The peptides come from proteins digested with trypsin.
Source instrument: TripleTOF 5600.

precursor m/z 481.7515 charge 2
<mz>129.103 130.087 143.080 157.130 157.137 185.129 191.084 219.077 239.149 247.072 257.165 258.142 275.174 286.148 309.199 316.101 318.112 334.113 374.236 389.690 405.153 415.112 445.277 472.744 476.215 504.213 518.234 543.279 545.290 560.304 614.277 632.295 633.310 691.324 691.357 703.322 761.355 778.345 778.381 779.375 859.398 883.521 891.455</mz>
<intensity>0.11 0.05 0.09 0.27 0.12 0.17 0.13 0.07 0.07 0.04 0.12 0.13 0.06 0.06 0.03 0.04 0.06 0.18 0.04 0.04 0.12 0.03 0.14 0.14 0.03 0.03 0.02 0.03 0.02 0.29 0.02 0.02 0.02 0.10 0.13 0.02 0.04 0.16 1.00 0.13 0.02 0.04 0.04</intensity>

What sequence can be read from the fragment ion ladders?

The precursor, m/z 481.7515 with charge state 2+, has neutral mass 961.488 Da.

y-ion series, C-terminus onward, starting at 19.018 (water plus a proton):
y2 275.174: +256.156 = a gap that may be K + Q (this step gives no order)
y3 374.236: +99.062 = V
y4 445.277: +71.041 = A
y5 560.304: +115.027 = D
y6 691.357: +131.053 = M
y7 778.381: +87.024 = S
y8 891.455: +113.074 = L/I
From the last y ion up to MH+: 71.04 = A

Take a proton (1.007) as the start and read the b series from the N-terminus:
b2 185.129: +184.122 = a gap that may be A + L/I (this step gives no order)
b? 518.234: +333.105 = a gap that may be M(+15.99) + W (this step gives no order)

Together the steps give ALSMDAV{256.156}, with each open stretch written as its mass. I and L are not distinguished.

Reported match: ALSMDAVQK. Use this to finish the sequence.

256.156 = QK (calculated 256.154)
Whole peptide: calculated 961.490 Da, measured 961.488.

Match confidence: secure
Peak annotations: 778.381 [y7]; 560.304 [y5]; 185.129 [b2]; 445.277 [y4]; 472.744 [precursor-H2O 2+]; 258.142 [y2-NH3]; 691.357 [y6]; 129.103 [y1-H2O]; 275.174 [y2]; 318.112 [int. MDA]; 130.087 [y1-NH3]; 374.236 [y3]; 389.690 [y7 2+]; 761.355 [y7-NH3]; 891.455 [y8]; 543.279 [y5-NH3]; 518.234 [b5]